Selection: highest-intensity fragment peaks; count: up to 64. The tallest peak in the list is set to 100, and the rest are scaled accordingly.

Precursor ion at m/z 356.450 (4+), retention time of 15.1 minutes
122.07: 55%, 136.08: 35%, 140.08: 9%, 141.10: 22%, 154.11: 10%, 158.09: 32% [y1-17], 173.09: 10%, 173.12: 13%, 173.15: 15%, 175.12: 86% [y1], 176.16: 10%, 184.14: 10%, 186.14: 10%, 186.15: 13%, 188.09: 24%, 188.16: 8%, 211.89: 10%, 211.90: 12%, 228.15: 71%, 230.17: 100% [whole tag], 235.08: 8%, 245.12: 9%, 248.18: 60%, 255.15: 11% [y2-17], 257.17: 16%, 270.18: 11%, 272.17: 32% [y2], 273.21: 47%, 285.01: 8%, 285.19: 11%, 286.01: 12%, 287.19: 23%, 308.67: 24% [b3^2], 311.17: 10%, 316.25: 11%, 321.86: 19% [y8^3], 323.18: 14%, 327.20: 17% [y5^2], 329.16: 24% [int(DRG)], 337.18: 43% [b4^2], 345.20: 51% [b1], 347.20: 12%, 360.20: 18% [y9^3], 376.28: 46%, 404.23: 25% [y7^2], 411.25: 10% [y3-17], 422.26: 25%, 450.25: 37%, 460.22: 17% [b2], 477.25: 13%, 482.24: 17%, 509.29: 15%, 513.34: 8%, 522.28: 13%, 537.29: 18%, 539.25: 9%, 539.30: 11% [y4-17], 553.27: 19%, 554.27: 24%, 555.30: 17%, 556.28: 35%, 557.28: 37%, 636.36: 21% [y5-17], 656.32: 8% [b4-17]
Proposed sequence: [+229.1629]-DDRGPPQRPR [99%]
Monoisotopic mass: 1421.7690 Da; Bond coverage: 7 of 9; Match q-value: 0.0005; Source protein: Eukaryotic translation initiation factor 4B (Eif4b, Q8BGD9); Residues: 324-333; Species: Mus musculus

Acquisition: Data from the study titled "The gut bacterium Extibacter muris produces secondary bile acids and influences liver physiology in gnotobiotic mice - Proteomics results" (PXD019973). Sample source (organism): Mus musculus. The peptides come from proteins digested with trypsin. Source instrument: Q Exactive HF.